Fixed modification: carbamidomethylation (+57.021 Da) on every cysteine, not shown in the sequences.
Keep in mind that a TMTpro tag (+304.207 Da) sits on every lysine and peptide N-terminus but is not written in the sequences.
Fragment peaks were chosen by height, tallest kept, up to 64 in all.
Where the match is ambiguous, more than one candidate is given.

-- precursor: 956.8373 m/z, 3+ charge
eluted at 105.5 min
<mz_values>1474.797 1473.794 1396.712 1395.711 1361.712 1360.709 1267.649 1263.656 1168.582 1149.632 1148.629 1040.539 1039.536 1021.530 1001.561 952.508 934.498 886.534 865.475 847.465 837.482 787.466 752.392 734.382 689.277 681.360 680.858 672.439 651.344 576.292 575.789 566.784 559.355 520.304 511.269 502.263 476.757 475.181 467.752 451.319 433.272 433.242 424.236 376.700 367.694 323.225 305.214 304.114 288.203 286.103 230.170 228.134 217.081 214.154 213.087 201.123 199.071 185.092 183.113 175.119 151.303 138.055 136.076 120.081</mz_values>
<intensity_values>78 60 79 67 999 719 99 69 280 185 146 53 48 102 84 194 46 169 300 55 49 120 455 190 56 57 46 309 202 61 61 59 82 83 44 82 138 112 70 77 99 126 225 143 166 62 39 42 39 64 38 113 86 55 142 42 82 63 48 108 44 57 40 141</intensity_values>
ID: QSMTLSSEVQIPDFDVDLGTILR (99%)
Theoretical neutral mass: 2867.4911 Da | Explained intensity: 81% | Bonds covered: 20 of 22 | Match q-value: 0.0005 | Protein: Apolipoprotein B-100 (APOB, P04114) | Protein positions: 1056-1078 | Organism: Homo sapiens
Assigned peaks: 120.08 immonium F | 175.12 y1 | 183.11 LS-H2O internal | 185.09 PD-CO internal | 199.07 SE-H2O internal | 201.12 LS internal | 213.09 PD internal | 217.08 SE internal | 228.13 VQ internal | 286.10 SSE-H2O internal | 288.20 y2 | 304.11 SSE internal | 305.21 tag ion | 433.27 b1 | 475.18 PDFD internal | 520.30 b2 | 559.36 y5 | 651.34 b3 | 672.44 y6 | 680.86 y12²⁺ | 681.36 y12²⁺+i | 689.28 PDFDVD internal | 734.38 b4-H2O | 752.39 b4 | 787.47 y7 | 837.48 a5 | 847.47 b5-H2O | 865.48 b5 | 886.53 y8 | 934.50 b6-H2O | 952.51 b6 | 1001.56 y9 | 1021.53 b7-H2O | 1039.54 b7 | 1040.54 b7+i | 1148.63 y10 | 1149.63 y10+i | 1168.58 b8 | 1263.66 y11 | 1267.65 b9 | 1360.71 y12 | 1361.71 y12+i | 1395.71 b10 | 1396.71 b10+i | 1473.79 y13 | 1474.80 y13+i

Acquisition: Organism of origin: Homo sapiens. The digest was prepared with trypsin. The instrument in this experiment was Orbitrap Exploris 480; ions were fragmented by HCD.